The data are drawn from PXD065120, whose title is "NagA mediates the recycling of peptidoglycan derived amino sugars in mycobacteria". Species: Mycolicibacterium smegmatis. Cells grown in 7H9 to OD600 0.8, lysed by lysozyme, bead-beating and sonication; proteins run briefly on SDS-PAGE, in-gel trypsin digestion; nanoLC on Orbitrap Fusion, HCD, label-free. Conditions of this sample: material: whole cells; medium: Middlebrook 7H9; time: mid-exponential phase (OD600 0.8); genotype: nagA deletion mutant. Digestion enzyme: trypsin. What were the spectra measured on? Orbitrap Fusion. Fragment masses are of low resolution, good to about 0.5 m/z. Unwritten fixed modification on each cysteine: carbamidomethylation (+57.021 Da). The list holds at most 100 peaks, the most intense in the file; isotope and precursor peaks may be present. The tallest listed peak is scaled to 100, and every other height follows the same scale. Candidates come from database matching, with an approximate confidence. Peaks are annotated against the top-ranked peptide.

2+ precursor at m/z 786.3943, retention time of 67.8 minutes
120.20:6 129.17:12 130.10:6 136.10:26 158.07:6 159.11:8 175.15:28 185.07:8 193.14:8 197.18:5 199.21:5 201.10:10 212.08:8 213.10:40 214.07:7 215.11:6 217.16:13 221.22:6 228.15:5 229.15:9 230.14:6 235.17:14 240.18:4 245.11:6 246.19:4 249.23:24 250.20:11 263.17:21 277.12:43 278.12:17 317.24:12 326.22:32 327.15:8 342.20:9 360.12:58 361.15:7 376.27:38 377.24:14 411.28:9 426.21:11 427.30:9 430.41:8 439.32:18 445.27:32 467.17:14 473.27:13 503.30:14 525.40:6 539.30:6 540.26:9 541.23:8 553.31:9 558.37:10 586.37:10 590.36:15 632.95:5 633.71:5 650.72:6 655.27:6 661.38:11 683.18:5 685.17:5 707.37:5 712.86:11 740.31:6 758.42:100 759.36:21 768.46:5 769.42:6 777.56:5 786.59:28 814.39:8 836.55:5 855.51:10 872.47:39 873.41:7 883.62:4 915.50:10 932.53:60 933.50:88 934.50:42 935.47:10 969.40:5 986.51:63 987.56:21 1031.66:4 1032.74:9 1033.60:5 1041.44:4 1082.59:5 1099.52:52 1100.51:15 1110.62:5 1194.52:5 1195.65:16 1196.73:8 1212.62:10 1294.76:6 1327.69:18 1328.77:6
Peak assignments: 158.07: y1-NH3, 175.15: y1, 217.16: a2, 229.15: y2-NH3, 245.11: b2, 246.19: y2, 317.24: y3, 342.20: b3-H2O, 360.12: b3, 361.15: b3 M+1, 445.27: a4, 473.27: b4, 503.30: y5, 558.37: a5, 586.37: b5, 590.36: y6, 661.38: y7, 712.86: y14 2+, 740.31: y8-H2O, 758.42: y8, 759.36: y8 M+1, 777.56: prec-H2O 2+, 814.39: b7, 872.47: y9, 873.41: y9 M+1, 969.40: y10-NH3, 986.51: y10, 987.56: y10 M+1, 1082.59: y11-NH3, 1099.52: y11, 1100.51: y11 M+1, 1195.65: y12-NH3, 1196.73: y12-NH3 M+1, 1212.62: y12, 1327.69: y13, 1328.77: y13 M+1
Best match: FPDILNNPASGEAAR
Assignment confidence: secure, 99%
Modified residues: none
Theoretical neutral mass: 1570.7740 Da
Matched intensity: 44%
Protein: Methionine synthase (metH, A0QZX6)
Position in protein: 977-991
Precursor neutral mass: 1570.774 Da